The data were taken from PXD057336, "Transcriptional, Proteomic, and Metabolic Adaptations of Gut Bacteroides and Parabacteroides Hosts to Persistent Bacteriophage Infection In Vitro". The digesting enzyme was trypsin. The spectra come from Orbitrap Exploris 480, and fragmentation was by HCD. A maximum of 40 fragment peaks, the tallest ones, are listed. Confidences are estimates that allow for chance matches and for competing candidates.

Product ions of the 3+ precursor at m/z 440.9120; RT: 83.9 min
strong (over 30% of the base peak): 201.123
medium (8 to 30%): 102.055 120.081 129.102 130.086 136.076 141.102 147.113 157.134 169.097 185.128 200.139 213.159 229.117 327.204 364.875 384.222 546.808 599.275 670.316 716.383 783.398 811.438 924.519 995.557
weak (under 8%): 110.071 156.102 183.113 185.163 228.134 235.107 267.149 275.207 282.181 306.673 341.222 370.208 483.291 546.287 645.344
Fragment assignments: immonium E 102.055, y1-H2O+ 129.102, y1-NH3+ 130.086, immonium Y 136.076, y1+ 147.113, a2+ 201.123, b2+ 229.117, y2+ 275.207, internal-IPA 282.181, y9+++ 364.875, y9++ 546.808, y6+ 811.438, y7+ 924.519, y8+ 995.557
Candidate: DIPAIYEMLKK (99%)
Calculated monoisotopic mass: 1319.7159 Da
Error: -1.3 ppm
Matched intensity: 49%
Bonds covered: 6 of 10
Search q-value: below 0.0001
Precursor neutral mass: 1319.714 Da